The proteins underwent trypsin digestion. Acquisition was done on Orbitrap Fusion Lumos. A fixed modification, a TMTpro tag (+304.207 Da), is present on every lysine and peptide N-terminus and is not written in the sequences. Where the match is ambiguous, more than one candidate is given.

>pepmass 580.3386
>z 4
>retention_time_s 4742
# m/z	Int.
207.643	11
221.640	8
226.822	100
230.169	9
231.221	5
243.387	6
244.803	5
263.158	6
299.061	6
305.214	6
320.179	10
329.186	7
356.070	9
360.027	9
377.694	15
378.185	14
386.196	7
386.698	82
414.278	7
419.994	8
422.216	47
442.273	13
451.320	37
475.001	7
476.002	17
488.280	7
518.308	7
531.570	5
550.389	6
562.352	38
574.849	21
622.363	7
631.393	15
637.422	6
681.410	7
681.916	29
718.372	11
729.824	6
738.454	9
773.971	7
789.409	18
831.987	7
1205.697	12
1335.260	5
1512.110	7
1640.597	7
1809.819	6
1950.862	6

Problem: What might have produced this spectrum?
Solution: {"HTNDAITLLKDELAR": "confident"}

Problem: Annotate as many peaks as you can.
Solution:
221.640: b(1)++
263.158: b(2)-H2O++
305.214: cleaved tag
320.179: b(3)-H2O++
329.186: b(3)++
377.694: b(4)-H2O++
378.185: b(4)-NH3++
386.698: b(4)++
414.278: a(1)
422.216: b(5)++
442.273: b(1)
488.280: y(4)
518.308: y(6)++
574.849: y(7)++
631.393: y(8)++
681.916: y(9)++
738.454: y(10)++
773.971: y(11)++

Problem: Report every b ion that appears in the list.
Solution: b1, b3, b4 and b5.

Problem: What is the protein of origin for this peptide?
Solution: HTH cro/C1-type domain-containing protein (Bd1172, Q6MNR6), residues 8 to 22.

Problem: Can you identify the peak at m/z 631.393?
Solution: Peak m/z 631.393 -> y(8)++: the last 8 residues (LLKDELAR), charge 2+.